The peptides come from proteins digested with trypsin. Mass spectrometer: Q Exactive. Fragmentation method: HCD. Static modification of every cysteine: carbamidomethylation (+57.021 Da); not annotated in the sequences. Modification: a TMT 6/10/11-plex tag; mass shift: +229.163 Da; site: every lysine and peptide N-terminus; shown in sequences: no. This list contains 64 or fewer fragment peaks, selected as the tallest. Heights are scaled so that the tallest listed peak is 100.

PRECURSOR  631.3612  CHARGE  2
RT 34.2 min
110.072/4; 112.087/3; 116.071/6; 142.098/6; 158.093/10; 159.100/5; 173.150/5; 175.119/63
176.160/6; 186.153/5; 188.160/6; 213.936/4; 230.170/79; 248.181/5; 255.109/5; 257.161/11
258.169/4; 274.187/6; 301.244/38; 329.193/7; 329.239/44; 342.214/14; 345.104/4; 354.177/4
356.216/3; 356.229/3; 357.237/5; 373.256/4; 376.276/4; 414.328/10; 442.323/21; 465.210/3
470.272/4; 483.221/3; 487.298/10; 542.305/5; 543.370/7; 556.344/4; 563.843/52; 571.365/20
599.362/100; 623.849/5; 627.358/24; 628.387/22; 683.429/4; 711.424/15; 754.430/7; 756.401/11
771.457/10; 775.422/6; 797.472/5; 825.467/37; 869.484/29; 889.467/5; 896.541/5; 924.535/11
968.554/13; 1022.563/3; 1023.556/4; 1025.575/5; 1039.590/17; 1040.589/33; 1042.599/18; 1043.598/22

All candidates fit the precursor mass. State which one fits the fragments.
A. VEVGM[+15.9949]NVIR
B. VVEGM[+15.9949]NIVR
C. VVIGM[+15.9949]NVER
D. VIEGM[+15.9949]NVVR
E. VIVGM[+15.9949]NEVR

VIEGM[+15.9949]NVVR, labeled D. Matching b and y ions: 2 for A, 3 for B, 2 for C, 10 for D and 4 for E.

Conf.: 99%
Ion assignments:
ion	m/z
immonium R-NH3	112.087
y1-NH3	158.093
y1	175.119
cleaved tag	230.170
y2-NH3	257.161
y2	274.187
a1	301.244
b1	329.239
y3-NH3	356.229
y3	373.256
a2	414.328
b2	442.323
y4-NH3	470.272
y4	487.298
a3	543.370
b3	571.365
precursor-CH4SO^2+	599.362
y6-CH4SO	627.358
b4	628.387
b5-CH4SO	711.424
y7-CH4SO	756.401
b5	775.422
b6-CH4SO	825.467
y8-CH4SO	869.484
b6	889.467
b7-CH4SO	924.535